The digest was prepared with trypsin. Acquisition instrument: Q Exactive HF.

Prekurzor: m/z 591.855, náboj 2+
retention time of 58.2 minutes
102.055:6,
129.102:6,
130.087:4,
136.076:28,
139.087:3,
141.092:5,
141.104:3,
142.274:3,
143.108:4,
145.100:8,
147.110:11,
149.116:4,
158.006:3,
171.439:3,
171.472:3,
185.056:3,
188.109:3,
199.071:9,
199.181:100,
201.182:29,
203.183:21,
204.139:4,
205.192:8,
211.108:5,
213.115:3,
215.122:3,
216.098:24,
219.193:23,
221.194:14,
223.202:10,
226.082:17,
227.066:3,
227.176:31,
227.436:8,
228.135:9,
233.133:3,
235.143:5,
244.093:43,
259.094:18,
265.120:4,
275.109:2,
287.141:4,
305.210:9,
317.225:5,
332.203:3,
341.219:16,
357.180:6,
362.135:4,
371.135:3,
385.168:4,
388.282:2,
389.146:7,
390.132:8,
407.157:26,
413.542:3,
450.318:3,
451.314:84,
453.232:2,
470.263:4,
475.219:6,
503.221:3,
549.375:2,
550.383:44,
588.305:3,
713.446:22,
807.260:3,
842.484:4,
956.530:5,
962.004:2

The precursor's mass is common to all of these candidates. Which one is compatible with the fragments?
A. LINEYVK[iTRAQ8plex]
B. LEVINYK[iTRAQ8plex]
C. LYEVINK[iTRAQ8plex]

Option A: LINEYVK[iTRAQ8plex]. Matching the b and y ions to the spectrum gives 8 for A, 1 for B and 1 for C.

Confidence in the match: 0.98
Annotation: 451.314 [y1 +K[iTRAQ8plex]]; 550.383 [y2 +V]; 713.446 [y3 +Y]; 842.484 [y4 +E]; 956.530 [y5 +N]; 227.176 [b2 +LI]; 341.219 [b3 +N]; 470.263 [b4 +E]; 453.232 [b4-17]; 199.181 [a2]; 216.098 [internal-NE-28]; 226.082 [internal-NE-18]; 228.135 [internal-IN]; 244.093 [internal-NE]; 389.146 [internal-NEY-18]; 407.157 [internal-NEY]; 102.055 [Imm-E]; 136.076 [Imm-Y]; 305.210 [tag ion]